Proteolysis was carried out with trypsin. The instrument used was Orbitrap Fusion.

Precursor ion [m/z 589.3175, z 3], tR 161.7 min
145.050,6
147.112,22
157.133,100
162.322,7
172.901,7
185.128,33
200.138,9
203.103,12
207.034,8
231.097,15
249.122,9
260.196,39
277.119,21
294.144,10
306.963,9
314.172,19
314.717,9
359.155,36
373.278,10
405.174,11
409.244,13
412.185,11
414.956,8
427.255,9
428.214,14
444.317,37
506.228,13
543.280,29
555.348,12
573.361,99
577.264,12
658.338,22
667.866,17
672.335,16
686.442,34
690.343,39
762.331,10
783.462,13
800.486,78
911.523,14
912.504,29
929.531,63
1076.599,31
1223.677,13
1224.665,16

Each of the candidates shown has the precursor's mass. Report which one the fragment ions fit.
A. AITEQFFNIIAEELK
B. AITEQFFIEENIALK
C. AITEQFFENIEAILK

Selected: C, AITEQFFENIEAILK.

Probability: 99%
Fragment annotation: {"147.112": "y(1)", "260.196": "y(2)", "373.278": "y(3)", "444.317": "y(4)", "573.361": "y(5)", "686.442": "y(6)", "800.486": "y(7)", "929.531": "y(8)", "1076.599": "y(9)", "1223.677": "y(10)", "185.128": "b(2)", "543.280": "b(5)", "690.343": "b(6)", "555.348": "y(5)-H2O", "783.462": "y(7)-NH3", "911.523": "y(8)-H2O", "912.504": "y(8)-NH3", "672.335": "b(6)-H2O", "157.133": "a(2)", "203.103": "int(TE-CO)", "231.097": "int(TE)", "249.122": "int(FE-CO)", "277.119": "int(FE)", "314.172": "int(IEA)", "359.155": "int(TEQ)", "405.174": "int(EQF)", "427.255": "int(IEAI)", "428.214": "int(NIEA)"}